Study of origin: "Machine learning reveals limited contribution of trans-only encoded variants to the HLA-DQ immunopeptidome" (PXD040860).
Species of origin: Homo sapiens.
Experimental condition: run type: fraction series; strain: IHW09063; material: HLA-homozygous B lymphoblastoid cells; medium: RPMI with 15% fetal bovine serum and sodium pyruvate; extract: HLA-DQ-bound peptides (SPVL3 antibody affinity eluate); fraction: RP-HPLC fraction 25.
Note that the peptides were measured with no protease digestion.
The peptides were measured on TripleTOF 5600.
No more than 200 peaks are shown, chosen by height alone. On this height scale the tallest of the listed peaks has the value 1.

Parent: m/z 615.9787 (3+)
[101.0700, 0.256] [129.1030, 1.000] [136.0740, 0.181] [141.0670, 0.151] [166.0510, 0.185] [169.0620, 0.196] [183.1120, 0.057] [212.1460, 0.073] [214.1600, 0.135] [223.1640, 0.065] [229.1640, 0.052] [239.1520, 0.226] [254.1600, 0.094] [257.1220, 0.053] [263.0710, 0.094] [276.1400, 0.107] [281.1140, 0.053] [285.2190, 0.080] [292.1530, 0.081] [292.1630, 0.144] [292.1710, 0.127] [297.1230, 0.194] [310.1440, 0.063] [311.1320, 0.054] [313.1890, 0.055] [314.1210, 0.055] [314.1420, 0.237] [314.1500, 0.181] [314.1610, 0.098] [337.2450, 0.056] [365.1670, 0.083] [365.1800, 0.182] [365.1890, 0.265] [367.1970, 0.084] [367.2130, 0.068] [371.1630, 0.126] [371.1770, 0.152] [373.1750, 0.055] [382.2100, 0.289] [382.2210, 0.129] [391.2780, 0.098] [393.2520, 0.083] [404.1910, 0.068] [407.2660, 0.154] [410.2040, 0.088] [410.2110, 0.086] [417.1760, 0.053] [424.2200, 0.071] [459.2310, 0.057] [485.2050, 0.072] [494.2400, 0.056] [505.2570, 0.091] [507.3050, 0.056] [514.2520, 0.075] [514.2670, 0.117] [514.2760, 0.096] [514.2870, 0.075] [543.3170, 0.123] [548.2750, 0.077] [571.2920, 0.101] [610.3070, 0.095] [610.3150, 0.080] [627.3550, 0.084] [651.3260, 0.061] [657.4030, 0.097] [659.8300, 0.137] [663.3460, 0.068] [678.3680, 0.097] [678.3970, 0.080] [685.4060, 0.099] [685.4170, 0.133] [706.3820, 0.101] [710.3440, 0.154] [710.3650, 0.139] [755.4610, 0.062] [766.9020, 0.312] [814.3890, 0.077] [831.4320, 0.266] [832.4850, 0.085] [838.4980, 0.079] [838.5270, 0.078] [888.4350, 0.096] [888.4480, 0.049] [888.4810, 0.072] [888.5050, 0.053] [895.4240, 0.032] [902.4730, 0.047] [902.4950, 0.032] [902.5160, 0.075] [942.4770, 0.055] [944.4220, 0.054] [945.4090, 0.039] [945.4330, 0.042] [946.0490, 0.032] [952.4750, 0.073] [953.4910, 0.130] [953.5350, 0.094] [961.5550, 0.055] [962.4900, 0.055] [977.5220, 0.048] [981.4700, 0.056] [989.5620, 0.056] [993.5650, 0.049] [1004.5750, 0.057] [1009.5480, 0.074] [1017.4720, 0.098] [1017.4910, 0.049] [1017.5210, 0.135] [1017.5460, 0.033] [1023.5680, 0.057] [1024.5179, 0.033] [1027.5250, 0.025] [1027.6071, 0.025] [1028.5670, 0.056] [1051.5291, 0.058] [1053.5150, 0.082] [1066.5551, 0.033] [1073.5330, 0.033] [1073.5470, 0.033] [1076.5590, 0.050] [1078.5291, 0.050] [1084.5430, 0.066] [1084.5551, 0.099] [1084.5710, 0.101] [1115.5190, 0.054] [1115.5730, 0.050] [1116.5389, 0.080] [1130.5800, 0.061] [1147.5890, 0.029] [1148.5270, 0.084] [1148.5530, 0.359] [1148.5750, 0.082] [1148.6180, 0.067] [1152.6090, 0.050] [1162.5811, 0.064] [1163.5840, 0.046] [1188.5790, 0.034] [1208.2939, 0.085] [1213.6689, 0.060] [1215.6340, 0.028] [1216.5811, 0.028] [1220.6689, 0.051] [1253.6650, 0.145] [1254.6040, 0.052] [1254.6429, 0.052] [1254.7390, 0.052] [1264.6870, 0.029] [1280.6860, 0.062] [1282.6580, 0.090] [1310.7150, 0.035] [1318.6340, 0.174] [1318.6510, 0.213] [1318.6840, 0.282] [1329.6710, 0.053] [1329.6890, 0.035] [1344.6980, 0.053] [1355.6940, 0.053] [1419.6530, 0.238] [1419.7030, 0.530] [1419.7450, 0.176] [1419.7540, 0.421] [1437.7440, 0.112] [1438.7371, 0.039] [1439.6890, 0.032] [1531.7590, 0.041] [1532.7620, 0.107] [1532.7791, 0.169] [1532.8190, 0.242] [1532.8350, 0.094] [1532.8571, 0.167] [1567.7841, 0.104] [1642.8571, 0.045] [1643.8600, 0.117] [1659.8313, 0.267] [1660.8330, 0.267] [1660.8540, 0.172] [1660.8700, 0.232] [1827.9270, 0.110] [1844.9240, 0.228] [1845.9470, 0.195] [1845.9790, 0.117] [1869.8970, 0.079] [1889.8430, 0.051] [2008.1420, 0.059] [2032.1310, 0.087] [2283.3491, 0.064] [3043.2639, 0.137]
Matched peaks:
- imm(Q), 101.0700
- imm(Y), 136.0740
- b2-NH3, 169.0620
- b3-NH3, 297.1230
- b3, 314.1420
- y3, 367.1970
- b4-NH3, 410.2040
- int GLMD, 417.1760
- int IFY, 424.2200
- y4, 514.2670
- b11^2, 610.3070
- y5-NH3, 610.3150
- y5, 627.3550
- y11-NH3^2, 651.3260
- y11^2, 659.8300
- y12^2, 710.3440
- y6, 755.4610
- y13^2, 766.9020
- y7, 902.4730
- b9, 944.4220
- b9 M+1, 945.4330
- y8, 1017.5210
- y9-CH4SO, 1084.5551
- y9-H2O, 1130.5800
- y9, 1148.5530
- y11-CH4SO, 1254.6429
- y11, 1318.6510
- y12-CH4SO, 1355.6940
- y12, 1419.7030
- y13, 1532.7791
- b14, 1642.8571
- y14-NH3, 1643.8600
- y14, 1660.8700
- prec, 1845.9470
Peptide: ANQLTGLMDM[Oxidation]KIFYKG
Conf.: 90%
Alternatives: nothing close
Mods: oxidation on M10; Elemental formula: C82H132N20O24S2; Bond coverage: 12 of 15; Protein match: Sortilin-related receptor (SORL1, Q92673); Protein's organism: Homo sapiens; Order taken from the database: A1-N2, G6-L7, K15-G16